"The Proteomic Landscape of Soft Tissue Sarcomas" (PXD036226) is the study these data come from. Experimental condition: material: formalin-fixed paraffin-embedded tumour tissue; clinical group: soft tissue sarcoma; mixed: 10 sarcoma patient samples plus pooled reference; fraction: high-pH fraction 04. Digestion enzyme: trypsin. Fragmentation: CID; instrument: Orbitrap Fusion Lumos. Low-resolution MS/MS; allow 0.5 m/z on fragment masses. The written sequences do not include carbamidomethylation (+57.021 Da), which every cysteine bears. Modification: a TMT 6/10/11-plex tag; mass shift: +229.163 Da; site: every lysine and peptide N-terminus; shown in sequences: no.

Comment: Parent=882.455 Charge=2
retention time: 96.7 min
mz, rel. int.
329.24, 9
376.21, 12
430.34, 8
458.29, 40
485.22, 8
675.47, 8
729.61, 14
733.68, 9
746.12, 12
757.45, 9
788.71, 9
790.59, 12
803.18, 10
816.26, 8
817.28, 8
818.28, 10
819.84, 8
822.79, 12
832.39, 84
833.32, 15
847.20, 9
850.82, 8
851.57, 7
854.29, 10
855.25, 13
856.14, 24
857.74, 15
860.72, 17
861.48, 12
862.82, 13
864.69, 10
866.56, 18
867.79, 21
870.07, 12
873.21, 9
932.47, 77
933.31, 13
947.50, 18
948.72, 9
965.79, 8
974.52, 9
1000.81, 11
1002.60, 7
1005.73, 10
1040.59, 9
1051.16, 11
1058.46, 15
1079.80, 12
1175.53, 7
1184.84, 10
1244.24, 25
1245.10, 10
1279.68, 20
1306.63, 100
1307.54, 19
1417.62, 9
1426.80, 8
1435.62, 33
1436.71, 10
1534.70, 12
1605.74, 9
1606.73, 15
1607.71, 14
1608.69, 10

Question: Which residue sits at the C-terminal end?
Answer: R, that is, arginine.

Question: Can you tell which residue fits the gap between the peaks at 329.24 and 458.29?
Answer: The two peaks differ by 129.05; this matches glutamate (E), residue mass 129.04.

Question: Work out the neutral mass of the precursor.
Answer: 1762.895 Da, calculated as (m/z − 1.00728) × 2.

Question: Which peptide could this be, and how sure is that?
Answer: VEPYVDFAEFYR [secure]

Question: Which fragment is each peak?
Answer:
| m/z | ion |
|---|---|
| 1306.63 | y(10) |
| 832.39 | y(6) |
| 932.47 | b(6) |
| 458.29 | b(2) |
| 1435.62 | y(11) |
| 1279.68 | b(9) |
| 1307.54 | y(10) isotope |
| 947.50 | y(7) |
| 833.32 | y(6) isotope |
| 933.31 | b(6) isotope |
| 1436.71 | y(11) isotope |
| 1417.62 | y(11)-H2O |
| 329.24 | b(1) |
| 485.22 | y(3) |
| 430.34 | a(2) |
| 1426.80 | b(10) |

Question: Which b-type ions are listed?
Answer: b1, b2, b6, b9 and b10.